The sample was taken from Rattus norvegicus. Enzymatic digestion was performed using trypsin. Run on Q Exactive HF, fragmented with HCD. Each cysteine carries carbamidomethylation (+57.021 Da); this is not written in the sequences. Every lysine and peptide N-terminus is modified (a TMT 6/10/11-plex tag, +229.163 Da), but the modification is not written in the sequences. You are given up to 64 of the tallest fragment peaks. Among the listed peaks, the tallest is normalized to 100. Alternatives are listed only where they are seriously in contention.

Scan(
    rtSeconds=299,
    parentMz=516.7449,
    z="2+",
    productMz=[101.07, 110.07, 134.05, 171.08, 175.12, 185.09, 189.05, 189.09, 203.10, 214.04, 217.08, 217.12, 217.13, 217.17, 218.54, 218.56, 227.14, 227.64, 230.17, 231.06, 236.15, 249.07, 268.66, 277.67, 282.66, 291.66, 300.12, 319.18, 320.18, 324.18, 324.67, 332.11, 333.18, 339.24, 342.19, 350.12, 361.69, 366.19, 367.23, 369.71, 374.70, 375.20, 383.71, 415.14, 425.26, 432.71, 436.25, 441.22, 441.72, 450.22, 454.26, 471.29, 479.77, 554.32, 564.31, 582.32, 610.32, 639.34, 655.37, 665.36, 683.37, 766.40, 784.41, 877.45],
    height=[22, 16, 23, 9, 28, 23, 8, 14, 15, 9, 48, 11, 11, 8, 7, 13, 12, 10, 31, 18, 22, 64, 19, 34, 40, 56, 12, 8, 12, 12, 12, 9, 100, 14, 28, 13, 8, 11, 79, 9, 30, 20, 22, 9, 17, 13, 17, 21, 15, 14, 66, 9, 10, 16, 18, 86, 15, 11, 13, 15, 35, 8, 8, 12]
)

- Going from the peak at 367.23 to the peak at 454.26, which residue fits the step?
  A difference of 87.03 is observed; it matches serine (S), residue mass 87.03.

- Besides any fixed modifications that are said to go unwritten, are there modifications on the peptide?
  No, there is none to report.

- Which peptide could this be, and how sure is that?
  HSQTTDD (very strong, 99%)

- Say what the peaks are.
  101.07 (imm. Q), 110.07 (imm. H), 134.05 (y_1), 185.09 (TT-H2O internal), 189.09 (TD-CO internal), 203.10 (TT internal), 217.08 (TD internal), 230.17 (cleaved tag), 231.06 (y_2-H2O), 249.07 (y_2), 332.11 (y_3-H2O), 333.18 (b_4-H2O(2+)), 339.24 (a_1), 342.19 (b_4(2+)), 350.12 (y_3), 367.23 (b_1), 383.71 (b_5-H2O(2+)), 436.25 (b_2-H2O), 441.22 (b_6-H2O(2+)), 441.72 (b_6-NH3(2+)), 450.22 (b_6(2+)), 454.26 (b_2), 554.32 (a_3), 564.31 (b_3-H2O), 582.32 (b_3), 655.37 (a_4), 665.36 (b_4-H2O), 683.37 (b_4), 766.40 (b_5-H2O), 784.41 (b_5)